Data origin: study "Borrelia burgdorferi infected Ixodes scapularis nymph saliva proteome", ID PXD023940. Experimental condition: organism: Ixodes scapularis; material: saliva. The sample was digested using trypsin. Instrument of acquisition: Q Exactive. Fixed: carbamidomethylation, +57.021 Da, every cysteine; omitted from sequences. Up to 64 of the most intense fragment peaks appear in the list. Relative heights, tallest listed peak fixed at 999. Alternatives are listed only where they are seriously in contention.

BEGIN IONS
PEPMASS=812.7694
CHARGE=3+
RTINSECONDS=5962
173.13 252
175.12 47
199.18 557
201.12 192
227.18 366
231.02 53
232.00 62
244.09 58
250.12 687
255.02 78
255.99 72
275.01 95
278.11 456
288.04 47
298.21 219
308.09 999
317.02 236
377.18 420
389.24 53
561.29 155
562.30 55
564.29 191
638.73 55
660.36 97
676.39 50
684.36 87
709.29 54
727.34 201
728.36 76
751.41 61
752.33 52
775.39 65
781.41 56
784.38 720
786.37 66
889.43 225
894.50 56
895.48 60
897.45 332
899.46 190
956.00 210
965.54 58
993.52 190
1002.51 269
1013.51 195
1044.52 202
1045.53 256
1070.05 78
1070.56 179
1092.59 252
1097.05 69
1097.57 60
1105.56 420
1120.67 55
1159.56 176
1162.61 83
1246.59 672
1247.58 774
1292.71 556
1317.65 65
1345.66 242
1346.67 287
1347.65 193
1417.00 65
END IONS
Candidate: LLAIDIRDPLANELNDVGDIEK, very high, 99%
Mods: none
Theoretical neutral mass: 2435.2908 Da
Precursor mass error: -1.8 ppm
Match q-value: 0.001
Residues whose order the peaks leave open: R7-L10, A11-E13, G18-D19, I20-K22
Annotation: y3+ (389.24), y5+ (561.29), y6+ (660.36), y7+ (775.39), y8+ (889.43), y9+ (1002.51), y16++ (899.46), y17++ (956.00), y18++ (1013.51), y19++ (1070.05), y20++ (1105.56), b2+ (227.18), b3+ (298.21), b10+ (1120.67), y20-NH3++ (1097.05), a2+ (199.18)
Apparently also in the isolation window: NYVSDFLGYGFNAR [z=2] - y1+ (175.12), b2+ (278.11), b3+ (377.18), y5+ (564.29), y7+ (784.38), y10+ (1159.56), y11+ (1246.59), y12+ (1345.66)